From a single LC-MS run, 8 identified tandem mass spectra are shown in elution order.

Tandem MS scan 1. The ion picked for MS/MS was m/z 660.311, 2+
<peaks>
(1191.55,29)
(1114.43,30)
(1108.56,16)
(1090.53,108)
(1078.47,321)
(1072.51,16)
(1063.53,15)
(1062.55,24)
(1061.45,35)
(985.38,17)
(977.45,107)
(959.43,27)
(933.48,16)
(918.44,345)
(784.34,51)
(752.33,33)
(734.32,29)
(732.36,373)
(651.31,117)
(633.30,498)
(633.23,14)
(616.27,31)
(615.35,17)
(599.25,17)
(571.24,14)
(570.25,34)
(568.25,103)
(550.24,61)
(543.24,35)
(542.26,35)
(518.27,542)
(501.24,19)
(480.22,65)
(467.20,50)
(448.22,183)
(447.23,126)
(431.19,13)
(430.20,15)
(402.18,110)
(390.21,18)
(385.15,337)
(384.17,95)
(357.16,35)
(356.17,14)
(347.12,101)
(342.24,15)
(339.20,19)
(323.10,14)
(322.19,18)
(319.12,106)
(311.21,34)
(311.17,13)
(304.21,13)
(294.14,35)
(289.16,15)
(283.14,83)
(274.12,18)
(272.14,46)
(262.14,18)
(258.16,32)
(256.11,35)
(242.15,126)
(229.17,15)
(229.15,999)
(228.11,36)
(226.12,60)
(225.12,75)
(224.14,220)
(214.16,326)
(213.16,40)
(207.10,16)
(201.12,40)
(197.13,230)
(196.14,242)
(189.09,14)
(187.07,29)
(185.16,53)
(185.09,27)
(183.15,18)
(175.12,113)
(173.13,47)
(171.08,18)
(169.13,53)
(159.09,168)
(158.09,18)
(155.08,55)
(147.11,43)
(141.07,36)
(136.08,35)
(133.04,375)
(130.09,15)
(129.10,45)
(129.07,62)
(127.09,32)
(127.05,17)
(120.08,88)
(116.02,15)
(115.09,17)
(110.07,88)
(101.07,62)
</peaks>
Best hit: QLC(+57.02)WVDAGTNR (0.99)
Share of listed intensity explained: 57%
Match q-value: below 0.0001
Protein's organism: Homo sapiens
Assignments: 101.07 = a1, 129.07 = internal AG, 133.04 = imm. C(cam), 158.09 = y1-NH3, 159.09 = imm. W, 175.12 = y1, 187.07 = internal DA, 214.16 = a2, 224.14 = b2-H2O, 225.12 = b2-NH3, 242.15 = b2, 272.14 = y2-NH3, 274.12 = internal LC(+57.02), 289.16 = y2, 319.12 = internal C(+57.02)W-CO, 347.12 = internal C(+57.02)W, 384.17 = b3-H2O, 385.15 = b3-NH3, 390.21 = y3, 402.18 = b3, 430.20 = y4-NH3, 447.23 = y4, 501.24 = y5-NH3, 518.27 = y5, 570.25 = b4-H2O, 571.24 = b4-NH3, 616.27 = y6-NH3, 633.30 = y6, 651.31 = precursor-H2O^2, 732.36 = y7, 784.34 = b6-H2O, 918.44 = y8, 1061.45 = y9-NH3, 1078.47 = y9, 1191.55 = y10

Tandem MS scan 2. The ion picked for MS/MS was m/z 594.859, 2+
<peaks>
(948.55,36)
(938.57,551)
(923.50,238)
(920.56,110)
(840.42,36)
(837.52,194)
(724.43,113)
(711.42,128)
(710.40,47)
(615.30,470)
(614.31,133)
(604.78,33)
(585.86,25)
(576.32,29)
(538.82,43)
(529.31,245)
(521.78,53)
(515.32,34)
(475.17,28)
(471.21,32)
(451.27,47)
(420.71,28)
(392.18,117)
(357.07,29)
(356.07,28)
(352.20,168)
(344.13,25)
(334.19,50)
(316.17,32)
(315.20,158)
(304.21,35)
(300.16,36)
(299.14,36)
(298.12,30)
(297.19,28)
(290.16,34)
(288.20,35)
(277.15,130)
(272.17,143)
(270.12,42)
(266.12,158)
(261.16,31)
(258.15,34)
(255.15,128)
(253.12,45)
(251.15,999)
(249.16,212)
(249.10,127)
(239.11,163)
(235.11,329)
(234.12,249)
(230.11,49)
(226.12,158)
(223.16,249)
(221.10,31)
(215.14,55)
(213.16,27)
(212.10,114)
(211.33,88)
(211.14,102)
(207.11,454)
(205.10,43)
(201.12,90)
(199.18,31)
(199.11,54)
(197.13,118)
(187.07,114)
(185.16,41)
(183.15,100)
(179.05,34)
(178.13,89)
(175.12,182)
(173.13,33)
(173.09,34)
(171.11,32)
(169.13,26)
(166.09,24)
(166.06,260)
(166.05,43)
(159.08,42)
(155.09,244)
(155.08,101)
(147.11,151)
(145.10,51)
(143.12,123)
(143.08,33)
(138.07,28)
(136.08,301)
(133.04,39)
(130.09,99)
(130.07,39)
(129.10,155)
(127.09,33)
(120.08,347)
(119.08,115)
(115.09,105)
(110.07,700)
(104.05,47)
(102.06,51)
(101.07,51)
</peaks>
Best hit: LHTLEPLIPR (0.99)
Share of listed intensity explained: 33%
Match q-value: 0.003
Protein's organism: Homo sapiens
Assignments: 102.06 = imm. E, 110.07 = imm. H, 175.12 = y1, 223.16 = a2, 251.15 = b2, 255.15 = y2-NH3, 272.17 = y2, 334.19 = b3-H2O, 352.20 = b3, 529.31 = y9-H2O^2, 576.32 = b5-H2O, 585.86 = precursor-H2O^2, 724.43 = y6, 837.52 = y7, 920.56 = y8-H2O, 938.57 = y8

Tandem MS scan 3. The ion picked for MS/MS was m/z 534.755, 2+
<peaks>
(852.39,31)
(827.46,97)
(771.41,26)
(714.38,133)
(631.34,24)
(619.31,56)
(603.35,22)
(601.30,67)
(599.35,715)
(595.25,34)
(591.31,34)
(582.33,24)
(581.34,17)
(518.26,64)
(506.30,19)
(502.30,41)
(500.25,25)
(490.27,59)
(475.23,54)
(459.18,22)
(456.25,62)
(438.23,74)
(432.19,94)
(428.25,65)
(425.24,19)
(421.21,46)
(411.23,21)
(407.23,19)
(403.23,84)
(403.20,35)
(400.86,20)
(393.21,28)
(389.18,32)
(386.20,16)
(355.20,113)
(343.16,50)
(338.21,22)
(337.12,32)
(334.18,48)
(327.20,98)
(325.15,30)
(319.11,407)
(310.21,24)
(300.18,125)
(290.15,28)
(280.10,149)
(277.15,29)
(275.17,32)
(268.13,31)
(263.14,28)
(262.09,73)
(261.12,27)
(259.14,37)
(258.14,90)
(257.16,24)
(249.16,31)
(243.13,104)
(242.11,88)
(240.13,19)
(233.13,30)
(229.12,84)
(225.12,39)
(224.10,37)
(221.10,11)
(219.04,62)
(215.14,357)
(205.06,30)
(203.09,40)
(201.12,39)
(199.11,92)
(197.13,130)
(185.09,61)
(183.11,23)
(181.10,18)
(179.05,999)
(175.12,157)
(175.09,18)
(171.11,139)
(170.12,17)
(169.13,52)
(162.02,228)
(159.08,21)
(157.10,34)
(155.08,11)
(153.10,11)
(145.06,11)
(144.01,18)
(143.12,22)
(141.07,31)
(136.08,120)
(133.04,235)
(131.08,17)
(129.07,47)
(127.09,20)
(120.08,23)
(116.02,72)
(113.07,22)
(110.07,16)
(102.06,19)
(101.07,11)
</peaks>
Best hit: TPSGLYLGTC(+57.02) (0.99)
Share of listed intensity explained: 49%
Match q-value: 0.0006
Protein's organism: Homo sapiens
Assignments: 133.04 = imm. C(cam), 136.08 = imm. Y, 171.11 = a2, 179.05 = y1, 181.10 = b2-H2O, 199.11 = b2, 224.10 = internal PSG-H2O, 242.11 = internal PSG, 258.14 = a3, 262.09 = y2-H2O, 268.13 = b3-H2O, 280.10 = y2, 319.11 = y3-H2O, 325.15 = b4-H2O, 334.18 = internal GLY, 337.12 = y3, 343.16 = b4, 355.20 = internal PSGL, 421.21 = internal SGLY, 428.25 = a5, 432.19 = y4-H2O, 438.23 = b5-H2O, 456.25 = b5, 518.26 = internal PSGLY, 591.31 = a6, 595.25 = y5-H2O, 601.30 = b6-H2O, 619.31 = b6, 631.34 = internal PSGLYL, 714.38 = b7-H2O, 771.41 = b8-H2O, 852.39 = y8-H2O

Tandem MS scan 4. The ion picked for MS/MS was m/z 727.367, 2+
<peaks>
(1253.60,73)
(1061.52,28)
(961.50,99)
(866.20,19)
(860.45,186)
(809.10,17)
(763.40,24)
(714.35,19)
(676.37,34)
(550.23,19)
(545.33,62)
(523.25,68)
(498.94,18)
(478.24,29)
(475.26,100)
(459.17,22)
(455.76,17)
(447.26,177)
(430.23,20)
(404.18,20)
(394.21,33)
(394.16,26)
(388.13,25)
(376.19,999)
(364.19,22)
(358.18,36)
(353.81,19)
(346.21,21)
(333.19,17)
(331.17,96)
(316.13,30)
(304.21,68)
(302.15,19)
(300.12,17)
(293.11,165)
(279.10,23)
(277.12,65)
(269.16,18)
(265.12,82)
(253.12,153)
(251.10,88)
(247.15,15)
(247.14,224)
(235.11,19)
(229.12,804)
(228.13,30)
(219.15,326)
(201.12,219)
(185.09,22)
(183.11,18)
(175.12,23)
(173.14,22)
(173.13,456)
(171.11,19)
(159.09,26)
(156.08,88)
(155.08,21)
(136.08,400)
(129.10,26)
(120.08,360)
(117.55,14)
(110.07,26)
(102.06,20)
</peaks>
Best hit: SIYETPSMGLLDK (0.90)
Share of listed intensity explained: 27%
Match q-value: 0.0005
Protein's organism: Homo sapiens
Assignments: 102.06 = imm. E, 129.10 = y1-H2O, 136.08 = imm. Y, 173.13 = a2, 183.11 = b2-H2O, 201.12 = b2, 302.15 = internal MGL, 316.13 = internal PSM, 364.19 = b3, 394.16 = internal YET, 545.33 = y5, 676.37 = y6, 763.40 = y7, 860.45 = y8, 961.50 = y9, 1253.60 = y11

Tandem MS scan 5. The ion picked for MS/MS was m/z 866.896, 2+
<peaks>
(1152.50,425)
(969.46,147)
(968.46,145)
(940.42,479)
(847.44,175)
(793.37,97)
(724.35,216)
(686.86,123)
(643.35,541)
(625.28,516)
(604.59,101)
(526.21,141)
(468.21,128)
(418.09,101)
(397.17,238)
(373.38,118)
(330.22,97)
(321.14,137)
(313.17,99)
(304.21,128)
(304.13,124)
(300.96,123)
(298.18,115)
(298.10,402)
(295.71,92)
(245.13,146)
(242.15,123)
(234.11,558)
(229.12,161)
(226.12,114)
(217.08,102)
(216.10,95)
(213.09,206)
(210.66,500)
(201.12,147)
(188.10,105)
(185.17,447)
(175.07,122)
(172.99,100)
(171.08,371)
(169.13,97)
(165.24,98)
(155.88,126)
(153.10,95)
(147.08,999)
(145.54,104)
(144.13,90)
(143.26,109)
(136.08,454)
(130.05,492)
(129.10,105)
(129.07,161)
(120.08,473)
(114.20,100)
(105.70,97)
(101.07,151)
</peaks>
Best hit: C(+57.02)HVEVVDTPDIFSSQ (0.99)
Share of listed intensity explained: 53%
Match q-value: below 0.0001
Protein's organism: Homo sapiens
Assignments: 101.07 = imm. Q, 120.08 = imm. F, 129.07 = y1-H2O, 130.05 = y1-NH3, 147.08 = y1, 175.07 = internal SS, 201.12 = internal VE-CO, 213.09 = internal PD, 216.10 = y2-H2O, 217.08 = y2-NH3, 229.12 = internal VE, 234.11 = y2, 298.10 = b2, 321.14 = y3, 397.17 = b3, 468.21 = y4, 526.21 = b4, 625.28 = b5, 724.35 = b6, 793.37 = y7, 940.42 = b8, 1152.50 = b10

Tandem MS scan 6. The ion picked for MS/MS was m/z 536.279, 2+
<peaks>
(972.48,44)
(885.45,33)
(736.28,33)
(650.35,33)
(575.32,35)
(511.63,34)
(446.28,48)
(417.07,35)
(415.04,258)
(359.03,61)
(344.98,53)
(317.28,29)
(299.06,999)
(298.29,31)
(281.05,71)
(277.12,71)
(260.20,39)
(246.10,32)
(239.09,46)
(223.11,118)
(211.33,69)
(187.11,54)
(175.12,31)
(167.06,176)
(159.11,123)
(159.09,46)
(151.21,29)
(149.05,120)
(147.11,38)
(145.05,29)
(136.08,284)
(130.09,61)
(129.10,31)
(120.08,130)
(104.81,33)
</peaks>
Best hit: VSYFEWLK (0.95)
Share of listed intensity explained: 29%
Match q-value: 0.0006
Assignments: 120.08 = imm. F, 129.10 = y1-H2O, 130.09 = y1-NH3, 136.08 = imm. Y, 147.11 = y1, 159.09 = imm. W, 159.11 = a2, 187.11 = b2, 260.20 = y2, 446.28 = y3, 575.32 = y4, 885.45 = y6, 972.48 = y7

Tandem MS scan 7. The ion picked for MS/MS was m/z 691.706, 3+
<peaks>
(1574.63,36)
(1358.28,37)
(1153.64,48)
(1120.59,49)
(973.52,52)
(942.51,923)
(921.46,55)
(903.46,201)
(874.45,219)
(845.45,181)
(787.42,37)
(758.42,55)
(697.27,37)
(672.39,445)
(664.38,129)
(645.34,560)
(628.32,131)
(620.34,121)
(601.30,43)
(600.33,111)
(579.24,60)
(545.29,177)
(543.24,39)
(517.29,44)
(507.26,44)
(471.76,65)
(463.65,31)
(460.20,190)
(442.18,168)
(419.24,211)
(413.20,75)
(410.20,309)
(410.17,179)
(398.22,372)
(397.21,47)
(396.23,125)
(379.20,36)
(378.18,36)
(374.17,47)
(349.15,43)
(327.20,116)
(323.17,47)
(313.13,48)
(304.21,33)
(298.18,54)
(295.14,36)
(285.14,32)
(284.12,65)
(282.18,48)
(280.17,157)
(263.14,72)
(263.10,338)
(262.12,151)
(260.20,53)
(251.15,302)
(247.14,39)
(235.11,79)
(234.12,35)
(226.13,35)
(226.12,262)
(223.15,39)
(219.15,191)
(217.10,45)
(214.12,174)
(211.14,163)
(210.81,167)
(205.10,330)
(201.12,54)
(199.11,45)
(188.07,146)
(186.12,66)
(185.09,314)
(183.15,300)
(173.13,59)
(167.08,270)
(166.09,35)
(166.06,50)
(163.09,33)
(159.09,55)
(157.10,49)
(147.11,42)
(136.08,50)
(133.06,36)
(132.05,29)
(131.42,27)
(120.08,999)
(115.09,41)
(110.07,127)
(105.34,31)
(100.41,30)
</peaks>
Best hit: PSPQPLAETPIPSLPEFPR (0.99)
Share of listed intensity explained: 40%
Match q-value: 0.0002
Protein's organism: Homo sapiens
Assignments: 120.08 = imm. F, 157.10 = a2, 167.08 = b2-H2O, 185.09 = b2, 280.17 = internal IPS-H2O, 282.18 = internal PLA, 298.18 = internal IPS, 323.17 = y5^2, 374.17 = internal PEF, 410.20 = b4, 419.24 = y3, 471.76 = y8^2, 507.26 = b5, 620.34 = b6, 645.34 = y5, 758.42 = y6, 845.45 = y7, 903.46 = b9-H2O, 921.46 = b9, 942.51 = y8

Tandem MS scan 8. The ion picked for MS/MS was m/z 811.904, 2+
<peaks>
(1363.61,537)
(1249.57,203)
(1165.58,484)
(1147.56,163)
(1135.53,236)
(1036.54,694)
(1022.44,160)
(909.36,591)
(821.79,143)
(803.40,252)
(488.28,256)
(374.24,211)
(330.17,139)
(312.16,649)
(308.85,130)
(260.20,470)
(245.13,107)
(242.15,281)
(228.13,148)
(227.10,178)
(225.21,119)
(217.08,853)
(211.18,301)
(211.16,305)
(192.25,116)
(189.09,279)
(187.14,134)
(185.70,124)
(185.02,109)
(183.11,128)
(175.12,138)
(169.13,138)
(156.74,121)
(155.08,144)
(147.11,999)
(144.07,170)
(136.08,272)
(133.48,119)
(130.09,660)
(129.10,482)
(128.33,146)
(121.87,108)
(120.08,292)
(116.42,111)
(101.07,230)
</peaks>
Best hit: DTLQEANDILNNLK with a sodium ion in place of a proton (+21.982 Da); the site is not settled (0.90)
Protein's organism: Homo sapiens
Assignments: 101.07 = imm. Q, 129.10 = y1-H2O, 130.09 = y1-NH3, 147.11 = y1, 189.09 = a2, 217.08 = b2, 228.13 = internal LN, 242.15 = internal LQ, 260.20 = y2, 312.16 = b3-H2O, 330.17 = b3, 374.24 = y3, 488.28 = y4, 803.40 = precursor-NH3^2, 909.36 = b8, 1022.44 = b9, 1036.54 = y9, 1135.53 = b10, 1147.56 = y10-H2O, 1165.58 = y10, 1249.57 = b11, 1363.61 = b12

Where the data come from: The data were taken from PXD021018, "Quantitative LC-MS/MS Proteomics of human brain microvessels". Sample source (organism): Homo sapiens. Experimental condition: material: brain microvessels; extract: tryptic peptides (FASP). enzyme=trypsin. Precursors were fragmented using HCD; instrument: Q Exactive HF.